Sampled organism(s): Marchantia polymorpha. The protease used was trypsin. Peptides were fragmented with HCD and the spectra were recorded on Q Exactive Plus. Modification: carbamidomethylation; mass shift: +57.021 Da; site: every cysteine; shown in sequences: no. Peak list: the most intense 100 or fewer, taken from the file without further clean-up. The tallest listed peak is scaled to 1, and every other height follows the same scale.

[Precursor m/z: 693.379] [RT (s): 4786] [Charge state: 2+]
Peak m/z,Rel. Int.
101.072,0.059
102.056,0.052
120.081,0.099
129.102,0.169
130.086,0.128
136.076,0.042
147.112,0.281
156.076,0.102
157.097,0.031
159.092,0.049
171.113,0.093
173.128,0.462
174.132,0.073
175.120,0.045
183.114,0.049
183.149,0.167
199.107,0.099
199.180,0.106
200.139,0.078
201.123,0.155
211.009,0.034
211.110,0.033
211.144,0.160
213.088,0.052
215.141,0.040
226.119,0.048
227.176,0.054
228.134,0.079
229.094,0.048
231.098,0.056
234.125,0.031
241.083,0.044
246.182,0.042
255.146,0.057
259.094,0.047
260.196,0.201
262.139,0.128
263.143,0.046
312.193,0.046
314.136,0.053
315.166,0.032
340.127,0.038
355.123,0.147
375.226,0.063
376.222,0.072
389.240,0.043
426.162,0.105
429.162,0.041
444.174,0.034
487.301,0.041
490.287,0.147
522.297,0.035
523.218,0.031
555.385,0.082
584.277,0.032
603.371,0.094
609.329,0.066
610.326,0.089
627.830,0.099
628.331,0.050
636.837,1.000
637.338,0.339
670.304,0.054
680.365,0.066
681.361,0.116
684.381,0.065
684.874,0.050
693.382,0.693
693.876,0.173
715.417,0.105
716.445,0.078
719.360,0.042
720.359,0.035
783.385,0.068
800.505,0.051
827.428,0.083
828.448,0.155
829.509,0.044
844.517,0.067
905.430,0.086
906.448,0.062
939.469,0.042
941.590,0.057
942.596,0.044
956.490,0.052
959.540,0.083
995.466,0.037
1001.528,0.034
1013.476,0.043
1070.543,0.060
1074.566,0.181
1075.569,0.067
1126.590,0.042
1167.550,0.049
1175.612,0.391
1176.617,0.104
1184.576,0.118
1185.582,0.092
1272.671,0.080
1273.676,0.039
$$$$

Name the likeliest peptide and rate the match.
  LPTDDQLLTQ[+0.9840]IK [near certain]

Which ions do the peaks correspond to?
imm. Q (101.07) | y1-H2O (129.10) | y1-NH3 (130.09) | y1 (147.11) | internal PT-CO (171.11) | a2 (183.15) | internal PT (199.11) | internal LL-CO (199.18) | b2 (211.14) | internal TQ[+0.9840]-H2O (213.09) | internal LT (215.14) | internal LL (227.18) | internal TQ[+0.9840] (231.10) | y2 (260.20) | b3 (312.19) | internal PTD (314.14) | y3 (389.24) | internal PTDD (429.16) | y4 (490.29) | y5 (603.37) | y11-H2O 2+ (627.83) | y11-H2O 2+ isotope (628.33) | y11 2+ (636.84) | y11 2+ isotope (637.34) | b6 (670.30) | prec 2+ (693.38) | b7 (783.39) | y7 (844.52) | y8 (959.54) | y9 (1074.57) | y9 isotope (1075.57) | y10 (1175.61) | y10 isotope (1176.62) | y11 (1272.67) | y11 isotope (1273.68)

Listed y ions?
y1, y2, y3, y4, y5, y7, y8, y9, y10 and y11.